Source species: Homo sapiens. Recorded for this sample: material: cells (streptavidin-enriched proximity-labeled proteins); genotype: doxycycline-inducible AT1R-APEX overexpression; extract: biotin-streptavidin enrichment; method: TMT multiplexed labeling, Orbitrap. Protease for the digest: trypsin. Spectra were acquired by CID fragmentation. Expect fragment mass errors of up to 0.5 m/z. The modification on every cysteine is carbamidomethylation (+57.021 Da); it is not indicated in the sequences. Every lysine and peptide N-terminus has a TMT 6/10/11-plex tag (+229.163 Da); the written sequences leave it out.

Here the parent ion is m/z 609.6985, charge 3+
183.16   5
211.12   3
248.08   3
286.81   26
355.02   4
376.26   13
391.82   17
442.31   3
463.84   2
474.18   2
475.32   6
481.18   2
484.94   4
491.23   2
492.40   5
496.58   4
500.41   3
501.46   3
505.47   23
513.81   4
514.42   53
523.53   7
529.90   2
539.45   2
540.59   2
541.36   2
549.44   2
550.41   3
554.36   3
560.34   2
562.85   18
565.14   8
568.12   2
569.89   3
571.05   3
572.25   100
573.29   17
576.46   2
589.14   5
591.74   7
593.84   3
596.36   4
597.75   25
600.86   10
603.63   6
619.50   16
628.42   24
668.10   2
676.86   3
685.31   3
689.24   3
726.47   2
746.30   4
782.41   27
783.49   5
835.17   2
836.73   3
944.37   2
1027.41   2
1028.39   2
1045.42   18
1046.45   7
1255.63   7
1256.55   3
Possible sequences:
1. VM[Oxidation]VNGPTTPIPVK (99%)
Formula: C77[13C]8H145N17[15N]2O22S | Theoretical neutral mass: 1826.0741 Da | Error: -0.3 ppm | Explained intensity: 68% | Backbone bonds with an ion: 8 of 12 | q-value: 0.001 | Source protein: Pyruvate carboxylase, mitochondrial (PC, P11498) | Protein's organism: Homo sapiens | Measured neutral mass: 1826.074 Da | Cleavage: one end was not made by the enzyme | Order not fixed by the main ion series: V1-N4, P6-T7
Marked peaks: 376.26 y(1); 475.32 y(2); 572.25 y(3); 286.81 y(3) 2+; 685.31 y(4); 782.41 y(5); 391.82 y(5) 2+; 442.31 y(6) 2+; 569.89 y(9) 2+; 689.24 b(4); 746.30 b(5); 944.37 b(7); 1045.42 b(8); 1255.63 b(10); 628.42 b(10) 2+; 726.47 b(12) 2+; 554.36 y(3)-H2O; 514.42 b(8)-H2O 2+; 562.85 b(9)-H2O 2+; 619.50 b(10)-H2O 2+; 573.29 y(3) isotope; 783.49 y(5) isotope; 1046.45 b(8) isotope; 1256.55 b(10) isotope